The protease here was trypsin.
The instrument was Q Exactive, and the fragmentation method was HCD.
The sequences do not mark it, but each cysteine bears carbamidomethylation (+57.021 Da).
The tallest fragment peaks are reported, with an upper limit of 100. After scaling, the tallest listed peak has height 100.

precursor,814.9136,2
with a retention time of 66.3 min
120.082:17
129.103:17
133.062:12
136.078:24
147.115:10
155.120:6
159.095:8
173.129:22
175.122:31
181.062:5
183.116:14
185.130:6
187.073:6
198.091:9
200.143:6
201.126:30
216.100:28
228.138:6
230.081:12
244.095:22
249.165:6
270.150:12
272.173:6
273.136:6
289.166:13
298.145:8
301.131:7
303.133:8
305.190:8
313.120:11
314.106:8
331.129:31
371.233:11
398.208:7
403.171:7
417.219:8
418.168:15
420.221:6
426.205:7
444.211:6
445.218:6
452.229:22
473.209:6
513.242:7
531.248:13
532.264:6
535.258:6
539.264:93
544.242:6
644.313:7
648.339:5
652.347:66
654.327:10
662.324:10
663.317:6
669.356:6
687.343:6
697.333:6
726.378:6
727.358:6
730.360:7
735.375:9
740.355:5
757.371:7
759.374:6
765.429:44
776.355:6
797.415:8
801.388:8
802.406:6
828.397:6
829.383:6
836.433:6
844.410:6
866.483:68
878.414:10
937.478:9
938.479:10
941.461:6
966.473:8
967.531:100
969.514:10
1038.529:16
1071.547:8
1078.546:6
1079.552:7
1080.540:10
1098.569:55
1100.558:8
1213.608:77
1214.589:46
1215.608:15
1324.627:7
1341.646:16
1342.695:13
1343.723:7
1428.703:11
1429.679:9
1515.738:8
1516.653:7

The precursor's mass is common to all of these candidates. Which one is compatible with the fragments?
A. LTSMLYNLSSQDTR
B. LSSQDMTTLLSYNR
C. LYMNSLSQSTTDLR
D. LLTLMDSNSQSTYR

Candidate B. For the b and y ions, the match counts are 2 for A, 15 for B, 2 for C and 3 for D.

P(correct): 99%
Peak assignments: immonium Y (136.078), a(2) (173.129), y(1) (175.122), b(2)-H2O (183.116), internal-SQ-H2O (198.091), b(2) (201.126), internal-SQ (216.100), internal-QD (244.095), b(3)-H2O (270.150), y(2) (289.166), internal-SSQ (303.133), internal-SQD-H2O (313.120), internal-SQD (331.129), b(4)-H2O (398.208), y(3) (452.229), b(5)-H2O (513.242), b(5) (531.248), y(4) (539.264), y(5) (652.347), y(11)-H2O 2+ (662.324), y(6) (765.429), y(7) (866.483), y(8) (967.531), y(9) (1098.569), y(10) (1213.608), y(11)-NH3 (1324.627), y(11) (1341.646), y(12) (1428.703), y(13) (1515.738)